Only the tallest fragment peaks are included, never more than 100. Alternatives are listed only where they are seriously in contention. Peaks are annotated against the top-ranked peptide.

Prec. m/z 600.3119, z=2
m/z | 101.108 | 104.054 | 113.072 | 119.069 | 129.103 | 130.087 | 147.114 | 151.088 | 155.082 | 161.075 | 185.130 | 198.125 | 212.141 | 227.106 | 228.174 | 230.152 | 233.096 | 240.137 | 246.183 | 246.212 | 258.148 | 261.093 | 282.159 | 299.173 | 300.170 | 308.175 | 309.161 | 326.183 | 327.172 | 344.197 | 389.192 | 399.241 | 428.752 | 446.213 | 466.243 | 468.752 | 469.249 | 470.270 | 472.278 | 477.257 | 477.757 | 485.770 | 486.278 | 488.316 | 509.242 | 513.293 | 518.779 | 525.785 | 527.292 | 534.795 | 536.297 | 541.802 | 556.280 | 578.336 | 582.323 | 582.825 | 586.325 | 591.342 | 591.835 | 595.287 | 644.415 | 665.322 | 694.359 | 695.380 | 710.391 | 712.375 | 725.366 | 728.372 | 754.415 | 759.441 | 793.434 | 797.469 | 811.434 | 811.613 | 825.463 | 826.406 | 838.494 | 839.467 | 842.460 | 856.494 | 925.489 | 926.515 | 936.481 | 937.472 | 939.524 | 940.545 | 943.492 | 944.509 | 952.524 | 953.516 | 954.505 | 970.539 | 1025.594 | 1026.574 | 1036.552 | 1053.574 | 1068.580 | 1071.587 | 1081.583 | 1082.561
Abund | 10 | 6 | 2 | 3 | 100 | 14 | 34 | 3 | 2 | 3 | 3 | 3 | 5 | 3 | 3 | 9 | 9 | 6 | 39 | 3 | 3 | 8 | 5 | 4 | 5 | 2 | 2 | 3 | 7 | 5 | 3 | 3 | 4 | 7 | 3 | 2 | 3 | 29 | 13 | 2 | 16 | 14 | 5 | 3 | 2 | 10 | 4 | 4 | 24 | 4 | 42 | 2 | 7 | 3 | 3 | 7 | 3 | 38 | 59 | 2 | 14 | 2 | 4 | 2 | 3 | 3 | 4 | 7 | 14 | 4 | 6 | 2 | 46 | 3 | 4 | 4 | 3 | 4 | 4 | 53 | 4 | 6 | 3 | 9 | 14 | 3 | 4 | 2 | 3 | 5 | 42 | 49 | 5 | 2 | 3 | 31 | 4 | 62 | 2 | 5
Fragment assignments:
- y1 +K, 147.114
- y2 +V, 246.183
- y4 +PE, 472.278
- y5 +N, 586.325
- y7 +PA, 754.415
- y8 +G, 811.434
- y9 +K, 939.524
- y9(2+), 470.270
- y10 +E, 1068.580
- y10(2+), 534.795
- b2 +ME, 261.093
- b3 +K, 389.192
- b4 +G, 446.213
- y1-H2O, 129.103
- y1-NH3, 130.087
- y2-H2O, 228.174
- y8-H2O, 793.434
- y10-H2O(2+), 525.785
- a2, 233.096
- PANPE internal, 509.242
- imm K, 101.108
- imm M, 104.054
Candidate peptides:
  MEKGPANPEVK, secure, 99%
Elemental formula: C51H86N14O17S
Theoretical neutral mass: 1198.6016 Da
Mass error: +6.4 ppm
Intensity explained: 35%
Bonds covered: 8 of 10
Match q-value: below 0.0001
From protein: MarR-type HTH domain (DEACI_0670, A0A8S0WW30)
Taxon: Acididesulfobacillus acetoxydans

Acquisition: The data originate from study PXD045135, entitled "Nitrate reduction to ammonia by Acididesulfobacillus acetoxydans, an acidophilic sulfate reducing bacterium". The sample material stems from Acididesulfobacillus acetoxydans. Sample conditions: strain: DSM 29876; material: cells; medium: anoxic basal medium with glycerol and yeast extract; time: mid-exponential phase; treatment: nitrate as electron acceptor (20 mM nitrate). Cleavage enzyme: trypsin. MS instrument: Orbitrap Exploris 480 | fragmentation: HCD.